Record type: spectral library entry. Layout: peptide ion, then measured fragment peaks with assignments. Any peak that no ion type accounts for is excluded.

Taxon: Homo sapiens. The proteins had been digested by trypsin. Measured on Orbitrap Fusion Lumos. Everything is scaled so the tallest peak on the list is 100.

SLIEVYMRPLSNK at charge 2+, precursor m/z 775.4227
(130.086 | 10) <y(1)-NH3+>
(136.076 | 6) <immonium Y>
(147.112 | 15) <y(1)+>
(173.128 | 74) <a(2)+>
(201.123 | 63) <b(2)+>
(215.139 | 23) <int(IE-CO)>
(243.134 | 30) <int(IE)>
(261.157 | 9) <y(2)+>
(314.207 | 26) <b(3)+>
(342.202 | 6) <int(IEV)>
(348.189 | 8) <y(3)+>
(443.250 | 29) <b(4)+>
(542.312 | 9) <b(5)+>
(554.304 | 9) <y(9)++>
(558.323 | 21) <y(5)+>
(618.823 | 13) <y(10)++>
(675.366 | 15) <y(11)++>
(714.431 | 12) <y(6)+>
(845.466 | 32) <y(7)+>
(991.509 | 13) <y(8)-NH3+>
(992.513 | 21) <b(8)+>
(1008.530 | 100) <y(8)+>
(1090.566 | 13) <y(9)-NH3+>
(1107.596 | 69) <y(9)+>
(1218.630 | 8) <y(10)-H2O+>
(1219.614 | 21) <y(10)-NH3+>
(1236.637 | 92) <y(10)+>
(1289.692 | 7) <b(11)+>
(1349.716 | 34) <y(11)+>
(1403.736 | 7) <b(12)+>
Confidence: 0.99